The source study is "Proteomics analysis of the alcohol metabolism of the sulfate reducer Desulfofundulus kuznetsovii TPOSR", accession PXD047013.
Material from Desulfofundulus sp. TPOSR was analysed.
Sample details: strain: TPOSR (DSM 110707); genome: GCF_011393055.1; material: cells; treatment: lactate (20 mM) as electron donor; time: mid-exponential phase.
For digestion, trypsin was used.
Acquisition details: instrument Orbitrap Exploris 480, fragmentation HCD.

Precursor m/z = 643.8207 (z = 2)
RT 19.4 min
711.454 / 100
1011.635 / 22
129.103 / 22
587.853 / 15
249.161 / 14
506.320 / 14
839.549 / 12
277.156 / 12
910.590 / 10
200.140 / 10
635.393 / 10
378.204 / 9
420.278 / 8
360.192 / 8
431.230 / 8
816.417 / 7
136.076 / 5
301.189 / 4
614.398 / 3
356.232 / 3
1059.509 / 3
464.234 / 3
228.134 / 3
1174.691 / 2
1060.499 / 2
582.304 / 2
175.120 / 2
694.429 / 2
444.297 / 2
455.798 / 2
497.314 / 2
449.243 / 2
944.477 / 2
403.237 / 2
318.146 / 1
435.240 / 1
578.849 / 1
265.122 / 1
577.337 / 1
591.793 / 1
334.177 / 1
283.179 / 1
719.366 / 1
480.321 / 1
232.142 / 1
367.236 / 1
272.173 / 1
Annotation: 175.120 y1 +R | 272.173 y2 +P | 435.240 y3 +Y | 582.304 y4 +F | 719.366 y5 +H | 816.417 y6 +P | 944.477 y7 +Q | 1059.509 y8 +D | 228.134 b2 +NL | 464.234 y7-NH3++ | 200.140 a2 | 136.076 imm(Y)
Rank 1: NLDQPHFYPR
Chance of being right: 0.90
Mods: none | Chemical formula: C59H83N17O16 | Monoisotopic mass: 1285.6204 Da | Precursor mass error: +5.0 ppm | Backbone bonds with an ion: 8 of 9 | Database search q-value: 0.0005 | Observed mass: 1285.627 Da | Cleavage: one end was not made by the enzyme | Residues whose order the peaks leave open: N1-L2